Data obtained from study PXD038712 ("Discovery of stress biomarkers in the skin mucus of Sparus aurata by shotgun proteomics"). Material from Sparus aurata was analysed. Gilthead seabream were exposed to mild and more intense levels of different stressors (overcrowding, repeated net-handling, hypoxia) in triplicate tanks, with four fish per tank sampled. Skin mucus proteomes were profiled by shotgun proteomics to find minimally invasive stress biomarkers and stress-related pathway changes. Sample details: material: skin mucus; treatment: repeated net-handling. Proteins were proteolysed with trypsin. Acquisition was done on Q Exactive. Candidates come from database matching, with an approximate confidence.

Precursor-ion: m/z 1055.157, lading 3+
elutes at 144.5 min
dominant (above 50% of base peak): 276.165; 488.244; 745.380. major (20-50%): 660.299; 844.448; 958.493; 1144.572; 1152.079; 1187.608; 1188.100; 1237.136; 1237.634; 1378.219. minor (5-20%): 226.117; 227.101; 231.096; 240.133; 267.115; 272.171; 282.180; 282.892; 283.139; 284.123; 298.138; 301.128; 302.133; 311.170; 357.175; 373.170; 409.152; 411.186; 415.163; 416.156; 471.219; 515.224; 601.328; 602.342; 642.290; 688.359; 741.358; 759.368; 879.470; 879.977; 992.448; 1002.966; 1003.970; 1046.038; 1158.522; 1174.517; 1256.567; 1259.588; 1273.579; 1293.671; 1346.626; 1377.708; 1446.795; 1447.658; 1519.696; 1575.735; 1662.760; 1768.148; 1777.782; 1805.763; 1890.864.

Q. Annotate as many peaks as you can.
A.
m/z 276.165: y2 +TR
m/z 488.244: y4 +PD
m/z 601.328: y5 +L
m/z 688.359: y6 +S
m/z 745.380: y7 +G
m/z 844.448: y8 +V
m/z 958.493: y9 +N
m/z 1144.572: y10 +W
m/z 1259.588: y11 +D
m/z 1346.626: y12 +S
m/z 1447.658: y13 +T
m/z 1575.735: y15 +GA
m/z 1662.760: y16 +S
m/z 1777.782: y17 +D
m/z 1890.864: y18 +I
m/z 660.299: b7
m/z 759.368: b8 +V
m/z 1174.517: b11 +DNW
m/z 1273.579: b12 +V
m/z 471.219: y4-NH3
m/z 415.163: b4-H2O
m/z 642.290: b7-H2O
m/z 741.358: b8-H2O
m/z 1256.567: b12-NH3
m/z 231.096: int. TE
m/z 284.123: int. ATE-H2O
m/z 301.128: int. NW
m/z 302.133: int. ATE
m/z 357.175: int. EAGV
m/z 373.170: int. ATEA
m/z 416.156: int. DNW
m/z 515.224: int. VDNW

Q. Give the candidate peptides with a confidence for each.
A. MATEAGVVDNWVIDSGATSDWNVGSLPDTR 99%